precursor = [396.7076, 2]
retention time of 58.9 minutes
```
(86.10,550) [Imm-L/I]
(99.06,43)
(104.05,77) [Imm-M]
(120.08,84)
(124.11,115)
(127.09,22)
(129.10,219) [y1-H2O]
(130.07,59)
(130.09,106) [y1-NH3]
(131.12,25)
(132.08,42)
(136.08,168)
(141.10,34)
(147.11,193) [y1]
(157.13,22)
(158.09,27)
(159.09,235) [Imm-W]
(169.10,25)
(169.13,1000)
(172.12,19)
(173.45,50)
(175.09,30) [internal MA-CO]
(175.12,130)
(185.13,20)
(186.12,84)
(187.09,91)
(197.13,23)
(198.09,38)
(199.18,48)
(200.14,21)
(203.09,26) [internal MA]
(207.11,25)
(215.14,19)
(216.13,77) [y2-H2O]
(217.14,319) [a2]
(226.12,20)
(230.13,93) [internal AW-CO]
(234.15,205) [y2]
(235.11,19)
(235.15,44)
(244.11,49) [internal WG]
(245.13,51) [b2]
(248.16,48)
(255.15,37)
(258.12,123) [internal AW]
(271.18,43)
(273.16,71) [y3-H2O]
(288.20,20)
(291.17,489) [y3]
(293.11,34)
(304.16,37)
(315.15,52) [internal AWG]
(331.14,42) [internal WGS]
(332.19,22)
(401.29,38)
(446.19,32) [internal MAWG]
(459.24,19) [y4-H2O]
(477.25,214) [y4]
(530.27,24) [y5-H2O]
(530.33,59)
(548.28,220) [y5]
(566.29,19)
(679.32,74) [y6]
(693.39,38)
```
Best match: LMAWGSK
Match probability: 99%
Modifications: none
Elemental formula: C36H57N9O9S
Theoretical neutral mass: 791.4000 Da
Precursor error: +0.8 ppm
Intensity explained: 57%
Backbone bonds with an ion: 6 of 6
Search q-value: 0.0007
Species: Fusobacterium nucleatum

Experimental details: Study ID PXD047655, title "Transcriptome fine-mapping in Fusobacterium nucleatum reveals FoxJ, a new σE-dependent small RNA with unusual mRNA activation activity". The material is from Fusobacterium nucleatum subsp. nucleatum ATCC 23726. Protease used: trypsin. Instrument: Orbitrap Fusion (fragmentation by HCD).